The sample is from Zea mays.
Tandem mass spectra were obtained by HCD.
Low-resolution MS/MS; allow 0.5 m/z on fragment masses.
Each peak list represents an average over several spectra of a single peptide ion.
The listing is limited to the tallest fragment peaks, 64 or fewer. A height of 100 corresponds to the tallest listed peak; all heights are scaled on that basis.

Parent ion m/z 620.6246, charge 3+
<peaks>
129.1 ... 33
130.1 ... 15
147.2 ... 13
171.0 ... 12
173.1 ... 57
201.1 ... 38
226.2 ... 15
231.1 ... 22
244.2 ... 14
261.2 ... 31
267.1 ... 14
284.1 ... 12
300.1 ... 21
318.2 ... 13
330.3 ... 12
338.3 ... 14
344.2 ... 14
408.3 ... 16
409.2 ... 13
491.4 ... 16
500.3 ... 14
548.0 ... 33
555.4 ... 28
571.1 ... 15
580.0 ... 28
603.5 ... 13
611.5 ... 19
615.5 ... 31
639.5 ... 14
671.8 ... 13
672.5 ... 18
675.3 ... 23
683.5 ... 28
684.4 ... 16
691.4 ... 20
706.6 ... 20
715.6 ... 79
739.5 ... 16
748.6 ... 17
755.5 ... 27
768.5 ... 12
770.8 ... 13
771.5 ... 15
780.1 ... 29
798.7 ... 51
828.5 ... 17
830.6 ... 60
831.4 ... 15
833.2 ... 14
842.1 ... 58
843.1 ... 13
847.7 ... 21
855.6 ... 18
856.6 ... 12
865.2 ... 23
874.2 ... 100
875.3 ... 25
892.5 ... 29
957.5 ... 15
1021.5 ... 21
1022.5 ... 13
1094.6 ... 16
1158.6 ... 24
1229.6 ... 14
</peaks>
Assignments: y1-H2O 129.1, y1 147.2, a2 173.1, b2 201.1, y2-NH3 244.2, y2 261.2, b3-H2O 284.1, y3 408.3, b5-H2O 500.3, y4 555.4, y9++ or b11-H2O++ 580.0, y10++ 615.5, y11++ 671.8, y12++ 715.6, y6 755.5, y13++ 780.1, y14++ 830.6, y15++ 874.2, y7 892.5, y8 1021.5, y8 iso1 1022.5, y9 or b11-H2O 1158.6, y10 1229.6
Candidate sequences:
* ISTESLAHEHAEFM(+15.99)NK | 0.99
Modified residues: oxidation on M14
Theoretical neutral mass: 1858.8520 Da
Intensity explained: 48%
Cleavages seen: 13 of 15
Order taken from the database: A7-H8, A11-E12